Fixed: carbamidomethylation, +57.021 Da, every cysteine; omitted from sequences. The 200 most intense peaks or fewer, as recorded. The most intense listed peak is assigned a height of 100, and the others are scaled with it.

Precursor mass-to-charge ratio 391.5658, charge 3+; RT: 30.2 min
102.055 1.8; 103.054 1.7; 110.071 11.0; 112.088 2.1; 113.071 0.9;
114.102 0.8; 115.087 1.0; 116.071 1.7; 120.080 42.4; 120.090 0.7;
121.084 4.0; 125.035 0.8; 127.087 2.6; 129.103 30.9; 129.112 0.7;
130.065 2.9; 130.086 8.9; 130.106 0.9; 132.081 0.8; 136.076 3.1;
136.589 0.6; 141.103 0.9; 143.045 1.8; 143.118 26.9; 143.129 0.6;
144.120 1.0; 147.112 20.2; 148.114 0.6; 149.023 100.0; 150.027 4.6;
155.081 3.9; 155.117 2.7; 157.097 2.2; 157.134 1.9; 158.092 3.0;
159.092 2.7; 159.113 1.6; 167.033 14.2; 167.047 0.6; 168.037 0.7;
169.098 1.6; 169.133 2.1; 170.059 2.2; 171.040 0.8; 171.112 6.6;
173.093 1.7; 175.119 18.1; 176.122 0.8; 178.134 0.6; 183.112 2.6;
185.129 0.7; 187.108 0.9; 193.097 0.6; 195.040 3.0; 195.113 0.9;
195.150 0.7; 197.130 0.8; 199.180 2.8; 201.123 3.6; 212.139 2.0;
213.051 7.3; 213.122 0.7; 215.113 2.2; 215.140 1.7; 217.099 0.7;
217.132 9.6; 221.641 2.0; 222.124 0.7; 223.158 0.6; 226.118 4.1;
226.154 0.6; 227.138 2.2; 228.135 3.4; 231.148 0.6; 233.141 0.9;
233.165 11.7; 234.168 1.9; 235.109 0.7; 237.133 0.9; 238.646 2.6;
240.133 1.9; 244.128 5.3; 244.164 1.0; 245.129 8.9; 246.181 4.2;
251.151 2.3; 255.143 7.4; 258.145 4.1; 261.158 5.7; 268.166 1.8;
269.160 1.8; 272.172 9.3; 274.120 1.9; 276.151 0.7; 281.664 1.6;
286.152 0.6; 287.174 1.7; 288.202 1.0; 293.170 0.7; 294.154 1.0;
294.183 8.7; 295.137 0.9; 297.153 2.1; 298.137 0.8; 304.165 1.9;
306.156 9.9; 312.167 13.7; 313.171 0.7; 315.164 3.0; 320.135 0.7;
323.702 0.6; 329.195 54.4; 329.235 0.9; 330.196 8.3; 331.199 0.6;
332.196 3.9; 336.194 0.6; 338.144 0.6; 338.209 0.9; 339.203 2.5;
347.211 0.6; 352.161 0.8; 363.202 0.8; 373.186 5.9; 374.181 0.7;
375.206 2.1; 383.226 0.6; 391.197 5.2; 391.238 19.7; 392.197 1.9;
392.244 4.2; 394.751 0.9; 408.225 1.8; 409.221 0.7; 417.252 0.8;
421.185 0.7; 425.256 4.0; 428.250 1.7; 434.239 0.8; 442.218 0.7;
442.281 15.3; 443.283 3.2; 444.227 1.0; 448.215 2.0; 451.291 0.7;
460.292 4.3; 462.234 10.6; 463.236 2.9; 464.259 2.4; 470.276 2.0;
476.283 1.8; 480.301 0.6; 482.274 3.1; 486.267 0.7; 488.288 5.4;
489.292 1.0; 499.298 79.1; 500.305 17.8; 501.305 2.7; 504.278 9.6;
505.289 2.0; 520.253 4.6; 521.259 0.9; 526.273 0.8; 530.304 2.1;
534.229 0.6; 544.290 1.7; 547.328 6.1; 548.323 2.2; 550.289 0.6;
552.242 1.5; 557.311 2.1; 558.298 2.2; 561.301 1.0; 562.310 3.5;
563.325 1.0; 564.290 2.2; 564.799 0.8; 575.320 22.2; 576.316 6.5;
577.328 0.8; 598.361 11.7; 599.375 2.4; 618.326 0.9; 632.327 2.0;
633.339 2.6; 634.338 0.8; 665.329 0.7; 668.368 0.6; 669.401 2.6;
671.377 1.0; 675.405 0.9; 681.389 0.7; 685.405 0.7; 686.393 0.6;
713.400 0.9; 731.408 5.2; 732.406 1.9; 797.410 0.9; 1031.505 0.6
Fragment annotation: 175.12: y(1), 272.17: y(2), 136.59: y(2)++, 329.20: y(3), 442.28: y(4), 221.64: y(4)++, 499.30: y(5), 598.36: y(6), 669.40: y(7), 244.13: b(2), 504.28: b(4), 575.32: b(5), 731.41: b(7), 158.09: y(1)-NH3, 255.14: y(2)-NH3, 312.17: y(3)-NH3, 425.26: y(4)-NH3, 482.27: y(5)-NH3, 226.12: b(2)-H2O, 373.19: b(3)-H2O, 486.27: b(4)-H2O, 557.31: b(5)-H2O, 558.30: b(5)-NH3, 713.40: b(7)-H2O, 363.20: a(3), 476.28: a(4), 127.09: internal GP-CO, 129.10: internal VG-CO, 143.12: internal AV-CO, 155.08: internal GP, 157.10: internal VG, 157.13: internal IA-CO, 171.11: internal AV, 185.13: internal IA, 228.14: internal AVG, 233.17: internal FI-CO, 261.16: internal FI, 268.17: internal LGP, 332.20: internal FIA, 460.29: internal KFIA, 112.09: Imm-R-NH3, 120.08: Imm-F, 129.11: Imm-R, 121.08: Imm-F iso1, 144.12: internal AV-CO iso1, 176.12: y(1) iso1, 234.17: internal FI-CO iso1, 313.17: y(3)-NH3 iso1, 330.20: y(3) iso1, 331.20: y(3) iso2, 443.28: y(4) iso1, 500.31: y(5) iso1, 501.31: y(5) iso2, 732.41: b(7) iso1
Peptide matches:
* DKFIAVGLGPR	confident
Mass error: +3.6 ppm
Matched intensity: 52%
Cleavages seen: 8 of 10
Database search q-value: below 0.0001
Order taken from the database: D1-K2, F3-I4

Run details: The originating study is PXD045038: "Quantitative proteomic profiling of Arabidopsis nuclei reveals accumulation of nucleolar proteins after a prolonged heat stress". The sample under study is from Arabidopsis thaliana. The study asks how heat stress changes the nuclear proteome of Arabidopsis seedlings. Nuclei were isolated from 15-day-old Col-0 seedlings at 22 °C, after 37 °C for 4 h or 24 h, and after 24 h recovery at 22 °C, with three biological replicates each, and analysed by label-free quantification. Recorded for this sample: strain: Col-0; material: seedling nuclei; time: 15-day-old seedlings; medium: MS medium with 1% sucrose; extract: nuclear protein extract. Protease for the digest: trypsin. Mass spectrometer: Q Exactive Plus.